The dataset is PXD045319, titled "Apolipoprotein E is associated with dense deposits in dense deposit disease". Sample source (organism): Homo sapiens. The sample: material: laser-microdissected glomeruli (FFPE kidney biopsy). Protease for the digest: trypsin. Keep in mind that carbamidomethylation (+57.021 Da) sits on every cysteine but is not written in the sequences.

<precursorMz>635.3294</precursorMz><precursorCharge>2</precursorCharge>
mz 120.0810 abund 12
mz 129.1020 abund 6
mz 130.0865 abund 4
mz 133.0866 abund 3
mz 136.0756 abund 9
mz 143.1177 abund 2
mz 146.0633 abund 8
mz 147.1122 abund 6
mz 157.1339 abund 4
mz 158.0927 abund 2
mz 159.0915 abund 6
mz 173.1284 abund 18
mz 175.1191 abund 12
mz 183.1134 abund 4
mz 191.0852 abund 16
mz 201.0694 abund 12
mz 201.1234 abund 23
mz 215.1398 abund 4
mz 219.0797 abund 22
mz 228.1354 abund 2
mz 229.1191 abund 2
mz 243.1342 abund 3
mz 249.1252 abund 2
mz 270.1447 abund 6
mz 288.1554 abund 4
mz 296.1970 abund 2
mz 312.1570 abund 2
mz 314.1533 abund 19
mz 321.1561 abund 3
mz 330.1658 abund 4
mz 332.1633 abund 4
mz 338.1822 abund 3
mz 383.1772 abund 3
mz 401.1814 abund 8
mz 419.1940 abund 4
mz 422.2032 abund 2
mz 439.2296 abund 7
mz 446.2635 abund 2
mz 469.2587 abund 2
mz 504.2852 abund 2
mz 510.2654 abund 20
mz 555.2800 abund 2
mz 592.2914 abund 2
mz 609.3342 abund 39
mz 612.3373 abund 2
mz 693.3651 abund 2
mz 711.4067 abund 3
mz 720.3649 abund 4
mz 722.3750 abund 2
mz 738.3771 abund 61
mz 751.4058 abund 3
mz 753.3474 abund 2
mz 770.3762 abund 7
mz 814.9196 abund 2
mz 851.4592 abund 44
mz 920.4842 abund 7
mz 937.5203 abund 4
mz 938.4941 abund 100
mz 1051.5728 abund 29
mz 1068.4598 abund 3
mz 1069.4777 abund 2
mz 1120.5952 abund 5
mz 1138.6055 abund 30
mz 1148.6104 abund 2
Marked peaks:
y1	175.1191
y2	338.1822
y3	439.2296
y4	510.2654
y5	609.3342
y6	738.3771
y7	851.4592
y8	938.4941
y9	1051.5728
y10	1138.6055
b2	219.0797
b3	332.1633
b4	419.1940
y1-NH3	158.0927
y2-NH3	321.1561
y3-NH3	422.2032
y6-H2O	720.3649
y8-H2O	920.4842
y10-H2O	1120.5952
b2-H2O	201.0694
b3-H2O	314.1533
b4-H2O	401.1814
a2	191.0852
SL-CO internal	173.1284
SL-H2O internal	183.1134
SL internal	201.1234
LE-CO internal	215.1398
EV internal	229.1191
LE internal	243.1342
SLS-H2O internal	270.1447
SLS internal	288.1554
SLE-H2O internal	312.1570
SLE internal	330.1658
imm(Y)	136.0756
Interpretation: MSLSLEVATYR
Posterior probability: 99%
Elemental formula: C55H92N14O18S
From protein: Nestin (NES, P48681)
Protein positions: 293-303
Protein's organism: Homo sapiens
Order not fixed by the main ion series: none